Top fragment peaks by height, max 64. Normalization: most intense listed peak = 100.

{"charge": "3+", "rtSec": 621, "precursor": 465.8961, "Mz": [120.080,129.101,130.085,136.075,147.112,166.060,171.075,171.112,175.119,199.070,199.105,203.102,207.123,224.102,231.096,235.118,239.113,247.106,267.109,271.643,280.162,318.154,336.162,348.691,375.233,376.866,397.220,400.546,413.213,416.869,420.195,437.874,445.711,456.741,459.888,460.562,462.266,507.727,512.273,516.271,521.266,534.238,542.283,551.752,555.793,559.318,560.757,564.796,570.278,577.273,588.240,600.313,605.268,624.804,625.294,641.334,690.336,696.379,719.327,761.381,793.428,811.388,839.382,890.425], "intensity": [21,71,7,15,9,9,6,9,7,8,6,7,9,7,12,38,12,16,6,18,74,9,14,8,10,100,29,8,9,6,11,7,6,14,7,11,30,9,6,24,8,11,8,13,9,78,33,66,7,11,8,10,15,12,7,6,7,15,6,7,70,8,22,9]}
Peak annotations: [(147.112, "y1 +K"), (690.336, "y5"), (761.381, "y6 +A"), (890.425, "y7 +E"), (445.711, "y7++"), (624.804, "y10++ +KTE"), (416.869, "y10+++"), (318.154, "b5++"), (560.757, "b9++"), (625.294, "b10++ +E"), (129.101, "y1-H2O"), (130.085, "y1-NH3"), (551.752, "b9-H2O++"), (459.888, "parent-H2O+++"), (120.080, "immonium F")]
Putative IDs:
1. FKTEEAEEREK (90%)
Mods: none | Chemical formula: C59H94N16O23 | Theoretical neutral mass: 1394.6678 Da | Precursor error: -0.9 ppm | Matched intensity: 20% | Bonds covered: 6 of 10 | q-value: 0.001 | Source protein: FACT complex subunit spt-16 (spt-16, Q9N5R9) | Species: Caenorhabditis elegans | Observed mass: 1394.666 Da

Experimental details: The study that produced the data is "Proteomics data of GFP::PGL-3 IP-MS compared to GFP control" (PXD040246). The sample analysed here came from Caenorhabditis elegans. The protein sample was treated with trypsin for digestion. The peptide ions were fragmented by HCD; the mass spectrometer was Orbitrap Exploris 480.